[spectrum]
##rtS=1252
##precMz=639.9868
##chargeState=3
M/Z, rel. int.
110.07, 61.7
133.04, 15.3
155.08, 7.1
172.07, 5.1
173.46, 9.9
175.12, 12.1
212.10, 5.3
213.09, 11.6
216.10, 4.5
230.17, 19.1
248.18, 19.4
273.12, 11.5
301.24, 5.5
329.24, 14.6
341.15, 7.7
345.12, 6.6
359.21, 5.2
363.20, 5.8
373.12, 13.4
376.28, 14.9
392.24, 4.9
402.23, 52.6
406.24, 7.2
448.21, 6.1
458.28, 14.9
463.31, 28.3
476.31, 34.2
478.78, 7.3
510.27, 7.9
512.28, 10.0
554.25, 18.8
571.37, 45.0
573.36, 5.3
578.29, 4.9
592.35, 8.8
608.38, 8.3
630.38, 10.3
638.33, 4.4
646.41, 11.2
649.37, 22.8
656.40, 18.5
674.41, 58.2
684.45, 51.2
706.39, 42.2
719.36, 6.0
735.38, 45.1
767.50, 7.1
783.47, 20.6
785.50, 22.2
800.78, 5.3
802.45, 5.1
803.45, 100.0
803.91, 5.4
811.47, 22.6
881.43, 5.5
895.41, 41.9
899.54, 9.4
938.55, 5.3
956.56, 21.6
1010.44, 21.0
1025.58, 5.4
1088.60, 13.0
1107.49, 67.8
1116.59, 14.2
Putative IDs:
* [TMT6plex]-VFPTHPDC[Carbamidomethyl]PQFSTR: very strong
Molecular formula: C83[13C]4H129N22[15N]O24S
Calculated monoisotopic mass: 1916.9406 Da
Mass error: -1.1 ppm
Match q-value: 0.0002
Protein: Coiled-coil domain-containing protein 27 (CCDC27, Q2M243)
Protein positions: 127-140
Species: Homo sapiens
Residues the ladder does not order: S12-T13
Annotated peaks: 1107.49 = y9, 110.07 = immonium H, 674.41 = b4, 735.38 = y6, 895.41 = y7, 476.31 = b2, 811.47 = b5, 1010.44 = y8, 783.47 = a5, 230.17 = tag ion, 554.25 = y9^2, 656.40 = b4-18, 133.04 = immonium C(cam), 329.24 = b1, 373.12 = int PDC[Carbamidomethyl], 175.12 = y1, 646.41 = a4, 512.28 = b7^2, 510.27 = y4, 406.24 = b5^2, 448.21 = y7^2, 363.20 = y3, 301.24 = a1, 573.36 = b3, 638.33 = y5
Looks chimeric with: [TMT6plex]-EVILTNGC[Carbamidomethyl]PGGESK[TMT6plex] (3+), giving 376.28 = y1, 458.28 = b2, 463.31 = y2, 571.37 = b3, 592.35 = y3, 649.37 = y4, 684.45 = b4, 706.39 = y5, 785.50 = b5, 803.45 = y6, 899.54 = b6, 956.56 = b7, 1116.59 = b8

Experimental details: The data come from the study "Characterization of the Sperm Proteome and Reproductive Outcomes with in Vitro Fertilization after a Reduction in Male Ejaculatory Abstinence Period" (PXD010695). The origin of the sample is Homo sapiens. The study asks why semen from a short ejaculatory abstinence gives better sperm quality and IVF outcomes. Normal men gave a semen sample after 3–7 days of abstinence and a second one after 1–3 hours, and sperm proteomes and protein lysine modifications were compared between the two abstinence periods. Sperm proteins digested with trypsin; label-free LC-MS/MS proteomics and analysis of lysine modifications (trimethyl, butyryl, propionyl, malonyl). Experimental condition: material: sperm from semen; clinical group: normal. The proteins had been digested by trypsin. Note that the data were acquired on Orbitrap Fusion with HCD fragmentation.